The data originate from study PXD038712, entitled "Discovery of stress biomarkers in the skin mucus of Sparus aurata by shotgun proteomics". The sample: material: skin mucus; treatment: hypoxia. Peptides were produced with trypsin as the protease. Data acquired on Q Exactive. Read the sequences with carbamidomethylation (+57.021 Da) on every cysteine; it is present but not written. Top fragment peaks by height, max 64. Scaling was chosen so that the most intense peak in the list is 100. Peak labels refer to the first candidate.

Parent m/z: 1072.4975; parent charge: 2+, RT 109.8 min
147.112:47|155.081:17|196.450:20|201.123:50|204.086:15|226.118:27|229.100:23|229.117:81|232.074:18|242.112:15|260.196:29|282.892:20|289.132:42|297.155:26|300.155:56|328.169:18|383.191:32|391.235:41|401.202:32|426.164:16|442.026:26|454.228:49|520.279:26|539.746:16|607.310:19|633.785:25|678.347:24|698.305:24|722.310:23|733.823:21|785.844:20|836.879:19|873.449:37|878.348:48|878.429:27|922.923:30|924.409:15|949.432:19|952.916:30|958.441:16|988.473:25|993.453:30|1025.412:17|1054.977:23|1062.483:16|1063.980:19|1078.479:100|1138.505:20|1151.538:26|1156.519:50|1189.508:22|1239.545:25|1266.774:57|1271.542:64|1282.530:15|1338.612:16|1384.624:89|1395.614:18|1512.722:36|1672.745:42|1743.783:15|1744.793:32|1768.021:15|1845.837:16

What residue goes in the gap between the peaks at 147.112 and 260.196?
The two peaks differ by 113.084; this matches leucine or isoleucine (L/I), residue mass 113.084.

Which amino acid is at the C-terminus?
Lysine, i.e. K.

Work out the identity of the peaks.
147.112 y1
201.123 a2
229.117 b2
232.074 internal-AC
260.196 y2
289.132 internal-CK
300.155 b3
383.191 b4-H2O
391.235 y3
401.202 b4
454.228 b5-H2O
520.279 y4
607.310 y5
633.785 b11++
678.347 y6
698.305 b12++
733.823 b13++
836.879 y14++
873.449 b8
878.429 y8
922.923 y16++
949.432 y17-H2O++
958.441 y17++
988.473 b9
993.453 y9
1063.980 precursor-NH3++
1138.505 y10-H2O
1151.538 b10
1156.519 y10
1271.542 y11
1384.624 y12
1395.614 b12
1512.722 y13
1672.745 y14
1743.783 y15

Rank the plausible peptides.
DLATACKLDYDEAASEMLK - 99%

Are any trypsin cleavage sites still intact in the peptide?
Yes: after K7 (1 in all).

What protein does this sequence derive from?
ST13 Hsp70 interacting protein (st13, A0A671VZD4), residues 210 to 228.

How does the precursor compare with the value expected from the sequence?
The m/z calculates to 1072.4979, so the error is -0.4 ppm.